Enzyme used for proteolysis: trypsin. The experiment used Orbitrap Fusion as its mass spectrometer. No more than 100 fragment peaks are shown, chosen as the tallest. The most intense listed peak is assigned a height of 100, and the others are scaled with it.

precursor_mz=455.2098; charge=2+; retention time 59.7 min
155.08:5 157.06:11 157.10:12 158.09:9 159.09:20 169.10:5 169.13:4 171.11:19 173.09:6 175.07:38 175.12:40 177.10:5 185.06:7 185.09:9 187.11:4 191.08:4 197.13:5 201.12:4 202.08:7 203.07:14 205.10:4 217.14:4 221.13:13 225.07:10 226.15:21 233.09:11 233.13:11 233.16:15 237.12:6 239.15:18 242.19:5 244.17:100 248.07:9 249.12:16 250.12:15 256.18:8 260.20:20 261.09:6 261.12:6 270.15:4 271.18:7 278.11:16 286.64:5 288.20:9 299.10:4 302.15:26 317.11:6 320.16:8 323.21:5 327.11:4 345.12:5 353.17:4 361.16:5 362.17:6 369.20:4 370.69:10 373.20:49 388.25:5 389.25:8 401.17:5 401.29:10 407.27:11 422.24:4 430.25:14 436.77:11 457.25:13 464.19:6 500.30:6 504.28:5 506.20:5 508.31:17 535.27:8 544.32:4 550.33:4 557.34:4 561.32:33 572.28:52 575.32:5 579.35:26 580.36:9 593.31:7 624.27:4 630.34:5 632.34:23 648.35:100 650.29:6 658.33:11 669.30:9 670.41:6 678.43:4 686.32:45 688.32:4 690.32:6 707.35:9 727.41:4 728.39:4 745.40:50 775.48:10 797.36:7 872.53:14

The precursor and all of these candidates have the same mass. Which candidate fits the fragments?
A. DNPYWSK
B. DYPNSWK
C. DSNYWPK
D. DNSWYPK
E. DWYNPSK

Option C, DSNYWPK. b and y ions that find a matching peak: 0 for A, 0 for B, 6 for C, 3 for D and 0 for E.

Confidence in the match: 98%
Identified fragments: 244.17 (y2+), 175.07 (a2+), 226.15 (y2-H2O+), 159.09 (imm(W)), 430.25 (y3+), 203.07 (b2+), 707.35 (y5+), 593.31 (y4+), 185.06 (b2-H2O+), 690.32 (y5-NH3+), 317.11 (b3+), 299.10 (b3-H2O+)
Probably co-isolated: YPSC(cam)ILR (2+), giving 175.12 (y1+), 261.12 (b2+), 288.20 (y2+), 401.29 (y3+), 561.32 (y4+), 648.35 (y5+), 745.40 (y6+)